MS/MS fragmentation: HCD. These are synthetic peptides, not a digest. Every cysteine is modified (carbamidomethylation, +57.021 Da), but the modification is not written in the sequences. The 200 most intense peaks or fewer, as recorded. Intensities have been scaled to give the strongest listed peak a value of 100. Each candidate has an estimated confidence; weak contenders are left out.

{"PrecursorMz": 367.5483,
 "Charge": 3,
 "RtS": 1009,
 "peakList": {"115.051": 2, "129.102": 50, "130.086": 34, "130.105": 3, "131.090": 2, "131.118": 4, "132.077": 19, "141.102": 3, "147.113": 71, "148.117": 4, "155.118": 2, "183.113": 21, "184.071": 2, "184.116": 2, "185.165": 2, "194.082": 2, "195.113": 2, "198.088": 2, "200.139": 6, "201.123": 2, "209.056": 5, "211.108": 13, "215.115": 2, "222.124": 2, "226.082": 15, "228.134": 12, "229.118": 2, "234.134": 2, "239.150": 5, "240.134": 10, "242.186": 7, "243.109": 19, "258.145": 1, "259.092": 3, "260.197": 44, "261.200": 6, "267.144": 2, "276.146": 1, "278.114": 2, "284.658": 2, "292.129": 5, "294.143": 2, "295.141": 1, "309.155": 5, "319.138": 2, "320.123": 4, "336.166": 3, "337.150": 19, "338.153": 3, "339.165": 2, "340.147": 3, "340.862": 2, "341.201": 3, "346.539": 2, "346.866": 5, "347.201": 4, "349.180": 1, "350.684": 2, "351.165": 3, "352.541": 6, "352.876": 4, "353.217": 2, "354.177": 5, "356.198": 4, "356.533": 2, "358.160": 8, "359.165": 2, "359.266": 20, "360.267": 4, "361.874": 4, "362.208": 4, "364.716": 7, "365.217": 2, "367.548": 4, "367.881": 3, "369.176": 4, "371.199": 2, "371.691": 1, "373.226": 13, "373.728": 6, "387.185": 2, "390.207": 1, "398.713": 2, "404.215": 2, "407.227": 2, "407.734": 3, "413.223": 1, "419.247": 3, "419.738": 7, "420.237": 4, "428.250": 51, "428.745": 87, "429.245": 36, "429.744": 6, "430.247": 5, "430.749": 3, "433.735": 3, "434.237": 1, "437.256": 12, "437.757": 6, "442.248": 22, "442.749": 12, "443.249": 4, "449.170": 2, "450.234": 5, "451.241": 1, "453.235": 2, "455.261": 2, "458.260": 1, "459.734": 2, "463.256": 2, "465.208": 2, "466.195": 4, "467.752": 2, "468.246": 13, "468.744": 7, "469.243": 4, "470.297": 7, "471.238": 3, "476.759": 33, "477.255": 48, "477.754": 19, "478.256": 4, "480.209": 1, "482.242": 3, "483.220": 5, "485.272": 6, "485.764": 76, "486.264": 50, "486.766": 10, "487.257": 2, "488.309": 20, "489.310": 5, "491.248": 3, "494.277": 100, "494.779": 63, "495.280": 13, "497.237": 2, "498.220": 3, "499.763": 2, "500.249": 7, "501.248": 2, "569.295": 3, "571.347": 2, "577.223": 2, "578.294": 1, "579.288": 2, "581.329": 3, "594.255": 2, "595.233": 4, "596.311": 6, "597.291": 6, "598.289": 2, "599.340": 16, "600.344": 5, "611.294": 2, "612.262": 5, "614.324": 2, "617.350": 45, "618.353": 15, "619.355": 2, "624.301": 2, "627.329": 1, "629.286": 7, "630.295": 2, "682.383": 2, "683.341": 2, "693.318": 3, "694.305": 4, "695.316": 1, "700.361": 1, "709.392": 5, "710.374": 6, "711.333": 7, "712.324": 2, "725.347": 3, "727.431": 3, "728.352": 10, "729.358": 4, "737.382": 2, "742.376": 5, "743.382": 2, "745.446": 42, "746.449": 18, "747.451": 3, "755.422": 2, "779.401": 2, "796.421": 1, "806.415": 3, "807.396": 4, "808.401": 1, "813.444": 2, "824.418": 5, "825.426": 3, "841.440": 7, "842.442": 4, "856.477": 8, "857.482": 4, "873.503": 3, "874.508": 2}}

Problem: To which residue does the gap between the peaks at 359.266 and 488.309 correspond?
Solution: The difference is 129.043, which corresponds to glutamate (E), residue mass 129.043.

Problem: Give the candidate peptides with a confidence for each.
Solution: LNQKEEVLK (near certain)

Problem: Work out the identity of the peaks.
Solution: 129.10 -> y1-H2O, 130.09 -> y1-NH3, 130.11 -> y1-H2O isotope, 131.09 -> y1-NH3 isotope, 147.11 -> y1, 148.12 -> y1 isotope, 200.14 -> a2, 201.12 -> EV-CO internal, 211.11 -> b2-NH3, 215.12 -> NQ-CO internal, 228.13 -> b2, 229.12 -> EV internal, 234.13 -> b4-NH3 2+, 240.13 -> KE-H2O internal, 242.19 -> y2-H2O, 243.11 -> NQ internal, 258.15 -> KE internal, 259.09 -> EE internal, 260.20 -> y2, 261.20 -> y2 isotope, 339.17 -> b3-NH3, 358.16 -> EEV internal, 359.17 -> EEV internal isotope, 359.27 -> y3, 360.27 -> y3 isotope, 361.87 -> prec-NH3 3+, 362.21 -> prec-NH3 3+ isotope, 364.72 -> y6-NH3 2+, 365.22 -> y6-NH3 2+ isotope, 367.55 -> prec 3+, 367.88 -> prec 3+ isotope, 369.18 -> KEE-H2O internal, 371.69 -> b6 2+, 373.23 -> y6 2+, 373.73 -> y6 2+ isotope, 387.19 -> KEE internal, 428.25 -> y7-H2O 2+, 428.75 -> y7-NH3 2+, 429.25 -> y7-NH3 2+ isotope, 429.74 -> y7-NH3 2+ 2nd isotope, 430.25 -> y7-NH3 2+ 3rd isotope, 437.26 -> y7 2+, 437.76 -> y7 2+ isotope, 470.30 -> y4-H2O, 485.27 -> y8-H2O 2+, 485.76 -> y8-NH3 2+, 486.26 -> y8-NH3 2+ isotope, 486.77 -> y8-NH3 2+ 2nd isotope, 488.31 -> y4, 489.31 -> y4 isotope, 494.28 -> y8 2+, 494.78 -> y8 2+ isotope, 495.28 -> y8 2+ 2nd isotope, 500.25 -> NQKE internal, 501.25 -> NQKE internal isotope, 599.34 -> y5-H2O, 600.34 -> y5-H2O isotope, 617.35 -> y5, 618.35 -> y5 isotope, 619.36 -> y5 2nd isotope, 725.35 -> b6-NH3, 727.43 -> y6-H2O, 742.38 -> b6, 743.38 -> b6 isotope, 745.45 -> y6, 746.45 -> y6 isotope, 747.45 -> y6 2nd isotope, 813.44 -> a7, 824.42 -> b7-NH3, 825.43 -> b7-NH3 isotope, 841.44 -> b7, 842.44 -> b7 isotope, 856.48 -> y7-NH3, 857.48 -> y7-NH3 isotope, 873.50 -> y7, 874.51 -> y7 isotope

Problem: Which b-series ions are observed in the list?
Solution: b2, b6 and b7.

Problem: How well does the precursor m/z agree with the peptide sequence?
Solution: By calculation the m/z is 367.5485, which means an error of -0.6 ppm.